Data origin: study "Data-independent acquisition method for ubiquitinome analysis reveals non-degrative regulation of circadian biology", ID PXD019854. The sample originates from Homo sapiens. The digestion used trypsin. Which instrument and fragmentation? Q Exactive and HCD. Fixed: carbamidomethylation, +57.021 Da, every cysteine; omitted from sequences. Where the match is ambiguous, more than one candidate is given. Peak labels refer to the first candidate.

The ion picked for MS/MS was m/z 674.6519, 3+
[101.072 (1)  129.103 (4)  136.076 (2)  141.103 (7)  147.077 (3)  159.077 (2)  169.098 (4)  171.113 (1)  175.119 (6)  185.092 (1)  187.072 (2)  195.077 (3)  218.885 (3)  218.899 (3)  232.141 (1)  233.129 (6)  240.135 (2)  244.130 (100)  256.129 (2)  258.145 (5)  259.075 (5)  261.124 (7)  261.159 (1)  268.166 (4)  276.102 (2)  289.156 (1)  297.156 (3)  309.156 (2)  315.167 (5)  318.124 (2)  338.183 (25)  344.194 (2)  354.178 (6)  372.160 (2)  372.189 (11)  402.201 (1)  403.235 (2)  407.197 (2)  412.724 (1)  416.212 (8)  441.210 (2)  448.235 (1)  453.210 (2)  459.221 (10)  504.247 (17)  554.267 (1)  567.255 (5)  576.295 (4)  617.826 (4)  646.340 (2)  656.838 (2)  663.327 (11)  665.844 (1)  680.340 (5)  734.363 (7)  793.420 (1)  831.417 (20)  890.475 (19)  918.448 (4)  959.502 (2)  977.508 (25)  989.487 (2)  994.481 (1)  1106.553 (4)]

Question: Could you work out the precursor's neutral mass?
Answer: By the relation M = (m/z − 1.00728) × 3, M is 2020.934 Da.

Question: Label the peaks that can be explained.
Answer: a1 = 101.072, y1 = 175.119, b2-NH3 = 259.075, b2 = 276.102, y2-NH3 = 318.124, b3-NH3 = 372.160, y8^2+ = 416.212, y3 = 448.235, y5 = 576.295, y6 = 663.327, y7 = 734.363, y8 = 831.417, y10 = 989.487

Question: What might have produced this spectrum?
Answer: QM(ox)LSK(gg)EADASPASAGICR
Assignment confidence: confident

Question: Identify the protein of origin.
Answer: Nuclear pore complex protein Nup85 (NUP85, Q9BW27), residues 214 to 231.

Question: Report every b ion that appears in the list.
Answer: b2.

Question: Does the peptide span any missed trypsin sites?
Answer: The peptide contains none.

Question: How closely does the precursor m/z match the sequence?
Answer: We calculate m/z 674.6508, so the error is +1.6 ppm.